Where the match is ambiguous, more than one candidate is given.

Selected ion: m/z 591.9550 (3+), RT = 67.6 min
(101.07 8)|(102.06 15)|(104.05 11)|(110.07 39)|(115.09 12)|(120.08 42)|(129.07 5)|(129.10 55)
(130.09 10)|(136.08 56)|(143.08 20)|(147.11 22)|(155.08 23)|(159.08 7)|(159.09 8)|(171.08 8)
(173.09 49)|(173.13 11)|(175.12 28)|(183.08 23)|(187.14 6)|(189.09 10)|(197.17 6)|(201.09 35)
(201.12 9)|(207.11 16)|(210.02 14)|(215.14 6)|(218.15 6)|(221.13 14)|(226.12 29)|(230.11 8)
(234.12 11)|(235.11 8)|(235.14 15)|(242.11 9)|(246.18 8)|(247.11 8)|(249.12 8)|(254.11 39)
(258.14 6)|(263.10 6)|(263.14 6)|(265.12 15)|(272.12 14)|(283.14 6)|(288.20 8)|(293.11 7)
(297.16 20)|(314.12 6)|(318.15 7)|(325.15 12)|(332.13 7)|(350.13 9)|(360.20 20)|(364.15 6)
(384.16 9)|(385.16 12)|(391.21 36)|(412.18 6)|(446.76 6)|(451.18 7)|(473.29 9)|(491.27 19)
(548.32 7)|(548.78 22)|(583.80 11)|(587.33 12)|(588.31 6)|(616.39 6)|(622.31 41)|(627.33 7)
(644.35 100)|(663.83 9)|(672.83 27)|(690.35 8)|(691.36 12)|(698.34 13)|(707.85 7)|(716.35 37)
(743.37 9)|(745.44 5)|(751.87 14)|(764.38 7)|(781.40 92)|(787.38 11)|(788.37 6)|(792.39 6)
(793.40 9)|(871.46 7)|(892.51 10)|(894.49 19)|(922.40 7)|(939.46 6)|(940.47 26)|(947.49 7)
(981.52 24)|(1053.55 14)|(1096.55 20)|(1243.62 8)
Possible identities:
1. EAAASTFDSLHGNIGQR (99%)
Modified residues: none; Formula: C74H116N24O27; From protein: Translational activator GCN1 (DPMN_011178, A0A9D4S285)
Peak annotations: 175.12: y1, 360.20: y3, 473.29: y4, 587.33: y5, 644.35: y6, 781.40: y7, 391.21: y7++, 894.49: y8, 981.52: y9, 491.27: y9++, 1096.55: y10, 548.78: y10++, 1243.62: y11, 622.31: y11++, 672.83: y12++, 716.35: y13++, 751.87: y14++, 787.38: y15++, 201.09: b2, 272.12: b3, 627.33: y6-NH3, 764.38: y7-NH3, 663.83: y12-H2O++, 183.08: b2-H2O, 254.11: b3-H2O, 325.15: b4-H2O, 412.18: b5-H2O, 102.06: a1, 173.09: a2, 115.09: internal AA-CO, 143.08: internal AA, 159.08: internal AS, 171.08: internal ST-H2O, 173.13: internal SL-CO, 189.09: internal ST, 201.12: internal SL, 221.13: internal TF-CO, 230.11: internal AAS, 235.11: internal FD-CO, 249.12: internal TF, 263.10: internal FD, 332.13: internal FDS-H2O, 350.13: internal FDS, 364.15: internal TFD, 451.18: internal STFD, 101.07: imm(Q), 110.07: imm(H), 120.08: imm(F)

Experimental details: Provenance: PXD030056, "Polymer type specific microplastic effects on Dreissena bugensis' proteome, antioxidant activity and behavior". Species of origin: Dreissena rostriformis bugensis. Enzyme used for proteolysis: trypsin. The instrument used was Q Exactive HF-X.